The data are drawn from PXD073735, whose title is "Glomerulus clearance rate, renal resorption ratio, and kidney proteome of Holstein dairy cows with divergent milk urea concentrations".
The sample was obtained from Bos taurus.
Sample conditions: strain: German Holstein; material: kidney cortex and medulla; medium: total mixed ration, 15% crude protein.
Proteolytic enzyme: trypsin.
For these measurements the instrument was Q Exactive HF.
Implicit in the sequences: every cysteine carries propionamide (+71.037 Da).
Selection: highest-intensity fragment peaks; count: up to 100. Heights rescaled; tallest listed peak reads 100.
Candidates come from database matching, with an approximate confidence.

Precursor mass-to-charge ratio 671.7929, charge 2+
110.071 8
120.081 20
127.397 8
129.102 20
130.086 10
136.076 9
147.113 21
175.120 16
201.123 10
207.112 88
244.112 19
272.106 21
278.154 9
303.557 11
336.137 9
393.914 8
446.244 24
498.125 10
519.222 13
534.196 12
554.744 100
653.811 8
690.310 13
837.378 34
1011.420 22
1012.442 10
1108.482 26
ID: SFPCFDEPAMK [almost certain]
Modifications: only the fixed ones; Mass error: -1.6 ppm; Explained intensity: 77%; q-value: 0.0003
Peaks accounted for:
m/z 147.113: y1
m/z 278.154: y2
m/z 446.244: y4
m/z 690.310: y6
m/z 837.378: y7
m/z 1011.420: y8
m/z 1108.482: y9
m/z 554.744: y9++
m/z 129.102: y1-H2O
m/z 130.086: y1-NH3
m/z 207.112: a2
m/z 244.112: int PC-CO
m/z 272.106: int PC
m/z 120.081: imm F